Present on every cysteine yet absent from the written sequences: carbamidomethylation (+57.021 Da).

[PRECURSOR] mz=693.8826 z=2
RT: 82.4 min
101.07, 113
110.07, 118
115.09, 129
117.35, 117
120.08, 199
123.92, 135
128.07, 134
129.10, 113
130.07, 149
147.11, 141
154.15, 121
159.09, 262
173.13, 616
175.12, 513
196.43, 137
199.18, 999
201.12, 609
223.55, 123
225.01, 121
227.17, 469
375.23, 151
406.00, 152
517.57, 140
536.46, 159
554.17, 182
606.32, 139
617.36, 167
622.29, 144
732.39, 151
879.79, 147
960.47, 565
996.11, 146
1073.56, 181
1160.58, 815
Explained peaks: 175.12: y1 | 375.23: y3 | 617.36: y5 | 732.39: y6 | 960.47: y8 | 1073.56: y9 | 1160.58: y10 | 227.17: b2 | 199.18: a2 | 173.13: int(LS-CO) | 201.12: int(LS)
Possible peptides:
1. ILSLNNDLESLR 99%
PTMs: none | Monoisotopic mass: 1385.7514 Da | Mass error: -0.6 ppm | Intensity explained: 61% | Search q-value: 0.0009 | Source protein: Myosin heavy chain, nonmuscle type 1, putative (Bma-nmy-1, A0A4E9EPB8) | Protein positions: 1482-1493 | Residues the ladder does not order: L8-E9, S10-L11

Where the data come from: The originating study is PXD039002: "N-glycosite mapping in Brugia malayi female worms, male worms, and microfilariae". The sample was obtained from Brugia malayi. The sample: material: whole worms; time: adult female; treatment: PNGase F deglycosylation in 18O water; extract: total tryptic peptides (no enrichment). Proteolysis was carried out with trypsin. Mass spectrometer Q Exactive, fragmentation HCD.